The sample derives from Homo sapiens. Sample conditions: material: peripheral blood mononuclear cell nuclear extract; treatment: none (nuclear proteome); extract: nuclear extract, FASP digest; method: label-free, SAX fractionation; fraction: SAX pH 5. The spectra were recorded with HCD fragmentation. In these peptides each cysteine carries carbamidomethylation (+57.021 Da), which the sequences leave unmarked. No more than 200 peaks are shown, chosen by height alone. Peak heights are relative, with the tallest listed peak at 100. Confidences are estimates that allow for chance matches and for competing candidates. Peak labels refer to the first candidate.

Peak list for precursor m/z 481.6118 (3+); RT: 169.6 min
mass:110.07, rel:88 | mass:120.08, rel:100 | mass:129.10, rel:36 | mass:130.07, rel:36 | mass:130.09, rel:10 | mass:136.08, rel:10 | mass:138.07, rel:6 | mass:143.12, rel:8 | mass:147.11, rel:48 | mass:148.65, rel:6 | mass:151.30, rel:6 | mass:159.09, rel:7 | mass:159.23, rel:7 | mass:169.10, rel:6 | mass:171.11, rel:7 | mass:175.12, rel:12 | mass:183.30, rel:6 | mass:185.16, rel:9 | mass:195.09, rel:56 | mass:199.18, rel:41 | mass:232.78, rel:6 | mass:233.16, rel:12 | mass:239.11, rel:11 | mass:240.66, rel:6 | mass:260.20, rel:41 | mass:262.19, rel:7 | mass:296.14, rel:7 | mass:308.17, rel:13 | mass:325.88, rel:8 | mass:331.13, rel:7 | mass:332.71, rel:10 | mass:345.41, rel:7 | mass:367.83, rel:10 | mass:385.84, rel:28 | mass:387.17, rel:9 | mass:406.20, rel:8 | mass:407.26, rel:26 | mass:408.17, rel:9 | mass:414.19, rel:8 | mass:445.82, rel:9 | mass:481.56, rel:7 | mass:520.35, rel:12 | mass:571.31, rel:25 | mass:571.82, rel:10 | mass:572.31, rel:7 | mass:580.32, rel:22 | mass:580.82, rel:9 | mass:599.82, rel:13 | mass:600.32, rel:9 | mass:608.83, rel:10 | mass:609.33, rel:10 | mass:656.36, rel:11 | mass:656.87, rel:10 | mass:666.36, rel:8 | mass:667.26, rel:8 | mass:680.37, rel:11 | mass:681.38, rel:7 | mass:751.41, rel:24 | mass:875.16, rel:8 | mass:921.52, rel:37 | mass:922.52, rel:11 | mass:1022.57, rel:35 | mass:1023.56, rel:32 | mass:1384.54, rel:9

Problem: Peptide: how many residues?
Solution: 13 residues long.

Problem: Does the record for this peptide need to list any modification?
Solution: The answer is no.

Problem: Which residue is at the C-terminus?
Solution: Lysine, K.

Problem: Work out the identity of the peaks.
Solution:
110.07 → imm H
120.08 → imm F
129.10 → y1-H2O
130.09 → y1-NH3
143.12 → int(LG-CO)
147.11 → y1
171.11 → int(LG)
195.09 → int(GH)
199.18 → a2
239.11 → int(HT)
260.20 → y2
296.14 → int(GHT)
308.17 → int(LGH)
407.26 → y3
520.35 → y4
571.31 → y10-H2O 2+
571.82 → y10-H2O 2+ isotope
572.31 → y10-H2O 2+ 2nd isotope
580.32 → y10 2+
580.82 → y10 2+ isotope
599.82 → y11-H2O 2+
600.32 → y11-H2O 2+ isotope
608.83 → y11 2+
609.33 → y11 2+ isotope
656.36 → y12-H2O 2+
656.87 → y12-H2O 2+ isotope
680.37 → y5
751.41 → y6
921.52 → y8
922.52 → y8 isotope
1022.57 → y9

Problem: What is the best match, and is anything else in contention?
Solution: ILGHTGLACLFLK
Probability: 0.99
Alternatives: none close

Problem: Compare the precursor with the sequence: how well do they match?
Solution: Theoretical m/z 481.6111; mass error +1.4 ppm.

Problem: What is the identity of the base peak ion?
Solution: The ion observed at m/z 120.08 is imm F. It represents the immonium ion of phenylalanine.

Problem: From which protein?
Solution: Arf-GAP with coiled-coil, ANK repeat and PH domain-containing protein 1 (ACAP1, Q15027), residues 649 to 661.